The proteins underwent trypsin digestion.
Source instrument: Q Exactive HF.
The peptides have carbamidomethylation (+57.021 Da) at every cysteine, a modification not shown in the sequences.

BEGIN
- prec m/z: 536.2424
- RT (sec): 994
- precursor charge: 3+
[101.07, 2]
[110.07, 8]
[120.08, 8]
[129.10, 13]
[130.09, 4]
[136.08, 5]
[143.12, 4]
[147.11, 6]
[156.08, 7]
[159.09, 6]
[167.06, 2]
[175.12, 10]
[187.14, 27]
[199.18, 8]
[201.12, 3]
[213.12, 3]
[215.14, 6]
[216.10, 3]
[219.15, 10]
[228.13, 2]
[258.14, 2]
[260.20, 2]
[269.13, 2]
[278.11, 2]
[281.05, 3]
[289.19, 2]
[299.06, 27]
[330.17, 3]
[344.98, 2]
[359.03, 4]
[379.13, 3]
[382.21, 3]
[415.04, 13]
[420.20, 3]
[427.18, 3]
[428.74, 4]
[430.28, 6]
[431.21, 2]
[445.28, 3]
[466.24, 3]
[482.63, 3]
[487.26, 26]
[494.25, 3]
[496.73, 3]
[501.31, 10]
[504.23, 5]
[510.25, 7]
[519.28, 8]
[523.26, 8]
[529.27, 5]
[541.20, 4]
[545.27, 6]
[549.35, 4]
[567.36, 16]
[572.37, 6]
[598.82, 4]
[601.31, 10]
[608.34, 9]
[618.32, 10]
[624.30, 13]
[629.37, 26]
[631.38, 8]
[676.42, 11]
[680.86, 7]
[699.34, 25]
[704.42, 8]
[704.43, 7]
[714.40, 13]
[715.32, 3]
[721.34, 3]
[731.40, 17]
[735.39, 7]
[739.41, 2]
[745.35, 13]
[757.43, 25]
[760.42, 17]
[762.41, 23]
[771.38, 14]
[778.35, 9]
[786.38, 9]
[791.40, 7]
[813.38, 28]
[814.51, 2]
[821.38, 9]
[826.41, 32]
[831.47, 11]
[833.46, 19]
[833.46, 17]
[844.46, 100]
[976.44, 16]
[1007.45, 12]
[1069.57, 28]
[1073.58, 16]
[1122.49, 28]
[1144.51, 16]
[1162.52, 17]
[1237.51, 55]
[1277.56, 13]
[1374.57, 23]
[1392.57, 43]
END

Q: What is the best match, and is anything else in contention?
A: {"TLDDWYERKEDH": 0.95}

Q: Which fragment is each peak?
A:
y1 156.08
y6 813.38
y7 976.44
y8 1162.52
y9 1277.56
y10 1392.57
b2 215.14
b3 330.17
y8-H2O 1144.51
y10-H2O 1374.57
b4-H2O 427.18
a2 187.14
immonium H 110.07
immonium Y 136.08
immonium W 159.09

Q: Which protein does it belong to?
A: Vacuolar proton pump subunit B (CHLRE_02g076350v5, A8IA45), residues 493 to 504.

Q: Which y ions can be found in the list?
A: y1, y6, y7, y8, y9 and y10.

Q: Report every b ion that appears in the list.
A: b2 and b3.

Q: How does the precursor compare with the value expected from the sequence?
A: Error in ppm: -0.4 (calculated m/z 536.2426).